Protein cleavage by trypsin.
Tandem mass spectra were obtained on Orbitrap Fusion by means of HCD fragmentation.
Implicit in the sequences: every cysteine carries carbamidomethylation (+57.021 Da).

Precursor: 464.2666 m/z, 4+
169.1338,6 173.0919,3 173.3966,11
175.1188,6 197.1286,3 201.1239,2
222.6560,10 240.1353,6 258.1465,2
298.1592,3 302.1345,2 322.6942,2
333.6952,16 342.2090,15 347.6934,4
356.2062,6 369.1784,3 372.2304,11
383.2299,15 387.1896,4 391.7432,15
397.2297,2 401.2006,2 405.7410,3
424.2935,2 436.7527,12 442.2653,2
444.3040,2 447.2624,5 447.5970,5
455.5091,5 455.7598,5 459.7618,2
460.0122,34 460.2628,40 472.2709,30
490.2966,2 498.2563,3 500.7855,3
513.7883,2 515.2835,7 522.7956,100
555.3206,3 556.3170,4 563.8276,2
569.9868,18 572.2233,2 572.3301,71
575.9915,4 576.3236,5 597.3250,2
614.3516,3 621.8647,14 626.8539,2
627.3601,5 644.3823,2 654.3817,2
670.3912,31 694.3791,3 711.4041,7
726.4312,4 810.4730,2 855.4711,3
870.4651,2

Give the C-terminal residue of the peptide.
Arginine, i.e. R.

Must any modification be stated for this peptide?
None to report.

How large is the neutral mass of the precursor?
A neutral mass of 1853.037 Da follows from (m/z − 1.00728) × 4.

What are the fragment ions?
y1 175.1188, y3 444.3040, y3^2 222.6560, y5 644.3823, y5^2 322.6942, y6^2 372.2304, y7^2 436.7527, y8^2 472.2709, y9^2 522.7956, y10^2 572.3301, y11^2 621.8647, y12^2 670.3912, y12^3 447.2624, y15^3 575.9915, b2 258.1465, b3 387.1896, b4 515.2835, b6 711.4041, b6^2 356.2062, b7 810.4730, b7^2 405.7410, y4-17 556.3170, y5-17 627.3601, y6-17 726.4312, y7-17 855.4711, y9-18^2 513.7883, b2-18 240.1353, b3-18 369.1784, b4-17 498.2563, b5-17^2 298.1592, b6-17 694.3791, b6-17^2 347.6934, b7-17^2 397.2297, b11-17^2 597.3250, parent-18^4 459.7618, parent-17^4 460.0122, int PV-28 169.1338, int TA 173.0919, int PV 197.1286, int VT 201.1239, int TAE 302.1345, int KPVV 424.2935, y12^3 M+1 447.5970, parent-17^4 M+1 460.2628, y15^3 M+1 576.3236

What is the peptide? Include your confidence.
KEEKPVVTAEVAELRR - high

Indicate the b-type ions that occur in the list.
b2, b3, b4, b6 and b7.

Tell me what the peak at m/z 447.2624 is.
m/z 447.2624: y12^3, the last 12 residues (PVVTAEVAELRR), charge 3+.